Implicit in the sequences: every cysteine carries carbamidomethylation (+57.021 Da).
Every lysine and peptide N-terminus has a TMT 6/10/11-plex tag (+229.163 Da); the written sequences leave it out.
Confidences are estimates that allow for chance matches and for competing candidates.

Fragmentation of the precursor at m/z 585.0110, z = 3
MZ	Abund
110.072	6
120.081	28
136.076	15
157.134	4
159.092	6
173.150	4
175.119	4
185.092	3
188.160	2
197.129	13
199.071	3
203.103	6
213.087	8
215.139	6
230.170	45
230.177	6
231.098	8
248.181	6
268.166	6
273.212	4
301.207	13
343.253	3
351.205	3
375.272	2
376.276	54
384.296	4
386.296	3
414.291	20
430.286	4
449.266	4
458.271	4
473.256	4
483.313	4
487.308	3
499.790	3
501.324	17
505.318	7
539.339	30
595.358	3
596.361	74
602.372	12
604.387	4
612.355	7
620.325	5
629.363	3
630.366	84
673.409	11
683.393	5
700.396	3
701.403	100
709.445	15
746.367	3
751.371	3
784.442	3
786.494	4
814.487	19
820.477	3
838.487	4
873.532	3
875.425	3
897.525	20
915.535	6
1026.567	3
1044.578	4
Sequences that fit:
#1 ALSEALTELGYK (0.99)
PTMs: only the fixed ones
Calculated mass: 1752.0075 Da
Organism: Homo sapiens
Residues whose order the peaks leave open: none
Annotated peaks: 136.076 = immonium Y, 197.129 = LT-H2O internal, 203.103 = TE-CO internal, 213.087 = TE-H2O internal, 215.139 = LT internal, 230.170 = intact tag, 231.098 = TE internal, 273.212 = a1, 301.207 = b1, 376.276 = y1, 386.296 = a2, 414.291 = b2, 483.313 = b3-H2O, 501.324 = b3, 539.339 = y2, 596.361 = y3, 602.372 = a4, 612.355 = b4-H2O, 630.366 = b4, 673.409 = a5, 683.393 = b5-H2O, 701.403 = b5, 709.445 = y4, 786.494 = a6, 814.487 = b6, 820.477 = y5-H2O, 838.487 = y5, 897.525 = b7-H2O, 915.535 = b7, 1026.567 = b8-H2O, 1044.578 = b8

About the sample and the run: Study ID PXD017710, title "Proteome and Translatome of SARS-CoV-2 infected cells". Taxon: Homo sapiens. Recorded for this sample: run type: fraction series; material: cells; fraction: 6. Digestion enzyme: trypsin. The fragmentation method was HCD, and the measurements were made on Q Exactive HF.